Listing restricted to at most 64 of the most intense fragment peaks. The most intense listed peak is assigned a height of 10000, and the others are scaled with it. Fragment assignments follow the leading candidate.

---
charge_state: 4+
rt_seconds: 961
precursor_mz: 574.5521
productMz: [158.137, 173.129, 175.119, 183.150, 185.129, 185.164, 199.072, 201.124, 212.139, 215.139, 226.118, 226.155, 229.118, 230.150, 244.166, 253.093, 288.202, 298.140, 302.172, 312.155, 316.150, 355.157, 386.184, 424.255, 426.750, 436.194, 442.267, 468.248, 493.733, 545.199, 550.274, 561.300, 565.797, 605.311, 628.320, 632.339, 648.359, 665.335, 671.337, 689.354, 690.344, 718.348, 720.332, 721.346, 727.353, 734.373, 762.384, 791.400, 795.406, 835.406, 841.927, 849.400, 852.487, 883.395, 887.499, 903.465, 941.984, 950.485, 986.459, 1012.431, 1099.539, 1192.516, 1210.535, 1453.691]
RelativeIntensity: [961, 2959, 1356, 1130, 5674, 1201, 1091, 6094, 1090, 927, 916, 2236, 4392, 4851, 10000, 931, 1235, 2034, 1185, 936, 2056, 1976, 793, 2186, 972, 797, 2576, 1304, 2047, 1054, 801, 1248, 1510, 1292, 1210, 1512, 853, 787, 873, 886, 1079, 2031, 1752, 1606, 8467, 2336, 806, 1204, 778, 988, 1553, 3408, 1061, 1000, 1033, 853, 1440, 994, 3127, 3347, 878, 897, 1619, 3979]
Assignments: {"173.129": "SI-CO internal", "185.129": "b2", "201.124": "SI internal", "212.139": "TK-H2O internal", "215.139": "IT internal", "226.118": "PGA internal", "226.155": "y2-H2O", "229.118": "VE internal", "230.150": "TK internal", "244.166": "y2", "253.093": "HD internal", "298.140": "VES-H2O internal", "302.172": "SIT internal", "316.150": "VES internal", "424.255": "y4-H2O", "442.267": "y4", "468.248": "PGAEI internal", "493.733": "y8++", "545.199": "HDYQ[Deamidated] internal", "550.274": "y9++", "628.320": "y17+++", "671.337": "y18+++", "718.348": "y13-H2O++", "727.353": "y13++", "734.373": "y6", "791.400": "y14++", "841.927": "y15++", "849.400": "y7", "941.984": "y17++", "986.459": "y8", "1099.539": "y9", "1453.691": "y13"}
Peptide: AIVESITKPGAEIHDYQ[Deamidated]PTPK
Match probability: 98%
Modifications: deamidation on Q17
Formula: C103H163N25O34
Calculated monoisotopic mass: 2294.1794 Da
Precursor error: -0.1 ppm
Bonds covered: 12 of 20
Precursor neutral mass: 2294.179 Da
Residues the ladder does not order: A1-I2, S5-I6, P9-E12, Y16-Q17, P18-T19, P20-K21

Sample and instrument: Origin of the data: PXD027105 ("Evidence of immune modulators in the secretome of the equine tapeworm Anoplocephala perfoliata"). Recorded for this sample: organism: Anoplocephala perfoliata; material: excretory-secretory products (culture supernatant of adult worms); medium: supplemented DMEM; time: 5 h in vitro maintenance. Proteolytic enzyme: trypsin. Data were collected on Q Exactive HF.